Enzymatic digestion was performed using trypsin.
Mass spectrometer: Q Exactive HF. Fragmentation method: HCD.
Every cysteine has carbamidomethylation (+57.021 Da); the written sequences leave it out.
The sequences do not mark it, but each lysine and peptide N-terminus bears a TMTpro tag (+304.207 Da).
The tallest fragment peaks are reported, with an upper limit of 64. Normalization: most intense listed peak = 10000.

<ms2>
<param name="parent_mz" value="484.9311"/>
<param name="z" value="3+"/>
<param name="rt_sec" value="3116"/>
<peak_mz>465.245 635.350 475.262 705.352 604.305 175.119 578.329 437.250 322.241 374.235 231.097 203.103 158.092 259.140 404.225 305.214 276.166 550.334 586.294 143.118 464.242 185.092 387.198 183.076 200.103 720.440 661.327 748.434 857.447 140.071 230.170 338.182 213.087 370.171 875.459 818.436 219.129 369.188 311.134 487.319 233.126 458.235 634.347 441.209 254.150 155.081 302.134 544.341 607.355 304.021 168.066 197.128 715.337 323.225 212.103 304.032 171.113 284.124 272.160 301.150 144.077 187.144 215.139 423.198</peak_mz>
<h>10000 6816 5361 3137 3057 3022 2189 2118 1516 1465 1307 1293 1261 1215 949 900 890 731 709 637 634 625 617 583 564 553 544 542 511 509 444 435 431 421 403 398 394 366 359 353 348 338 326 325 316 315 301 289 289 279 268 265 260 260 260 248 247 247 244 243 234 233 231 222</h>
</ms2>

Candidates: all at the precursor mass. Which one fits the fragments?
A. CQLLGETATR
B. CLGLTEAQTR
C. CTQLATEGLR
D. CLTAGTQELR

B, sequence CLGLTEAQTR.

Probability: 0.99
Annotation:
m/z 465.245: b1
m/z 635.350: b3
m/z 475.262: y4
m/z 705.352: y6
m/z 604.305: y5
m/z 175.119: y1
m/z 578.329: b2
m/z 437.250: a1
m/z 231.097: int(TE)
m/z 203.103: int(TE-CO)
m/z 158.092: y1-NH3
m/z 259.140: y2-NH3
m/z 404.225: y3
m/z 305.214: intact tag
m/z 276.166: y2
m/z 550.334: a2
m/z 586.294: y5-H2O
m/z 143.118: int(LG-CO)
m/z 387.198: y3-NH3
m/z 200.103: int(AQ)
m/z 720.440: a4
m/z 748.434: b4
m/z 857.447: y8-H2O
m/z 213.087: int(TE-H2O)
m/z 875.459: y8
m/z 818.436: y7
m/z 458.235: y4-NH3
m/z 254.150: int(GLT-H2O)
m/z 302.134: int(TEA)
m/z 607.355: a3
m/z 197.128: int(LT-H2O)
m/z 171.113: int(LG)
m/z 284.124: int(TEA-H2O)
m/z 272.160: int(GLT)
m/z 301.150: int(AQT)
m/z 187.144: int(LT-CO)
m/z 215.139: int(LT)